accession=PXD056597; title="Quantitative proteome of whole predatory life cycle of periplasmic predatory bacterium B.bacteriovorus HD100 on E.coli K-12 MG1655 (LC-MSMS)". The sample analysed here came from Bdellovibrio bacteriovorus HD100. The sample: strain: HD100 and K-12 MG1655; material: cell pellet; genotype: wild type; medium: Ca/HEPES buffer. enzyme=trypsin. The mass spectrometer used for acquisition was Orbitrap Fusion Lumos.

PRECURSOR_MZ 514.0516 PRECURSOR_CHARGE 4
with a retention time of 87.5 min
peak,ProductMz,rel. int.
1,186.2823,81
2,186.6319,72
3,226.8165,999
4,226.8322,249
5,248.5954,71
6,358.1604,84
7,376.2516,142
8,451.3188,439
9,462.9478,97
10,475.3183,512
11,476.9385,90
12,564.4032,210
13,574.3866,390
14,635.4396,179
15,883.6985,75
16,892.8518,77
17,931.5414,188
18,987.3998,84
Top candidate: (+304.21)-AVVLDEMEQVALK(+304.21) [very high, 99%]
Modified residues: a TMTpro tag on the N-terminus and a TMTpro tag on K13
Molecular formula: C79[13C]14H159N17[15N]4O27S
Mass error: -0.6 ppm
Share of listed intensity explained: 53%
Bond coverage: 7 of 12
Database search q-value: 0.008
Organism: Bdellovibrio bacteriovorus
Neutral mass: 2052.177 Da
Residues whose order the peaks leave open: L4-E6, M7-V10
Fragment assignments:
m/z 358.1604: internal-LDE
m/z 376.2516: b1
m/z 451.3188: y1
m/z 475.3183: b2
m/z 564.4032: y2
m/z 574.3866: b3
m/z 635.4396: y3
m/z 931.5414: b6